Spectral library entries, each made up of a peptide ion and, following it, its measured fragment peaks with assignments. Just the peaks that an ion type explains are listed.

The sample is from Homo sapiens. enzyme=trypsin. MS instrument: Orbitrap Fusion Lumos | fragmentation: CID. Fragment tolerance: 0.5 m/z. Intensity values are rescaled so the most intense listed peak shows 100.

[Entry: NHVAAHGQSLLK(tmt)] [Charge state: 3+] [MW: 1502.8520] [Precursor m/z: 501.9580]
ProductMz,rel. int.,Annotation
235.04,11,b2-NH3
252.06,25,b2
351.14,12,b3
376.28,34,y1
377.26,6,y1 isotope
408.19,26,b8++
428.87,9,y6-H2O++
442.71,29,b9-H2O++
451.76,30,b9++
464.21,21,y11+++
489.36,46,y2
496.26,86,precursor-H2O+++
508.23,11,b10++
541.92,8,y8++
564.67,10,b11++
577.34,33,y9++
602.50,18,y3
626.92,100,y10++
689.49,19,y4
690.58,7,y4 isotope
695.51,4,y11++
874.50,4,y6
Confidence: firm

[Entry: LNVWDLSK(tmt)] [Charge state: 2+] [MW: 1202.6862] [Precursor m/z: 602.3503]
ProductMz,rel. int.,Annotation
211.05,3,b2-NH3
228.05,23,b2
327.12,17,b3
376.23,54,y1
377.28,5,y1 isotope
463.28,100,y2
464.26,9,y2 isotope
488.77,11,y6++
513.22,19,b4
514.16,5,b4 isotope
576.37,35,y3
577.37,4,y3 isotope
593.47,24,precursor-H2O++
610.28,3,b5-H2O
611.22,5,b5-NH3
628.27,16,b5
629.25,6,b5 isotope
691.37,50,y4
692.35,9,y4 isotope
713.33,3,a6
723.39,3,b6-H2O
724.31,14,b6-NH3
725.29,3,b6-NH3 isotope
741.37,33,b6
742.25,8,b6 isotope
810.36,8,b7-H2O
828.32,18,b7
829.29,5,b7 isotope
877.47,53,y5
878.41,15,y5 isotope
976.53,12,y6
977.60,4,y6 isotope
Confidence: firm

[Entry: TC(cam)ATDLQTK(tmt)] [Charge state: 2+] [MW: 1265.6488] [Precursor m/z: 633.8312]
ProductMz,rel. int.,Annotation
262.02,9,b2
333.09,12,b3
376.25,45,y1
377.24,8,y1 isotope
434.12,8,b4
477.28,97,y2
478.31,8,y2 isotope
503.28,6,y7++
549.11,16,b5
550.23,4,b5 isotope
583.27,9,y8++
587.30,10,y3-H2O
605.33,65,y3
606.36,19,y3 isotope
625.02,100,precursor-H2O++
644.20,27,b6-H2O
662.27,26,b6
718.42,29,y4
772.29,25,b7-H2O
790.31,34,b7
791.15,5,b7 isotope
833.37,32,y5
834.37,4,y5 isotope
873.37,12,b8-H2O
891.32,27,b8
934.44,27,y6
935.55,5,y6 isotope
1005.56,38,y7
1006.54,12,y7 isotope
Confidence: firm

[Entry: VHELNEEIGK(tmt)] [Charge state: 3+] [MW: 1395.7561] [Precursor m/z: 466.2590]
ProductMz,rel. int.,Annotation
273.72,23,y3++
376.27,13,y1
377.24,2,y1 isotope
426.27,29,b7++
433.28,100,y2
434.23,12,y2 isotope
474.05,14,b8-H2O++ or b8-NH3++
482.83,71,b8++
511.36,13,b9++
546.32,15,y3
547.35,3,y3 isotope
593.23,2,b5
722.28,3,b6
723.23,1,b6 isotope
851.33,32,b7
852.30,10,b7 isotope
Confidence: firm

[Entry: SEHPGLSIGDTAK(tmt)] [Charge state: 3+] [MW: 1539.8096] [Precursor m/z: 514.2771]
ProductMz,rel. int.,Annotation
354.15,3,b3
359.22,5,y1-NH3
376.22,100,y1
377.21,11,y1 isotope
411.14,4,b8++
439.74,7,b9++
447.27,58,y2
448.23,8,y2 isotope
460.95,4,y7++
497.33,26,b10++
538.85,29,b11-H2O++
547.93,73,b11++
574.34,46,b12-H2O++
583.23,44,b12++
594.41,4,y10++
621.29,4,b6
708.28,4,b7
720.38,7,y5
821.33,9,b8
878.42,6,b9
993.45,7,b10
Confidence: firm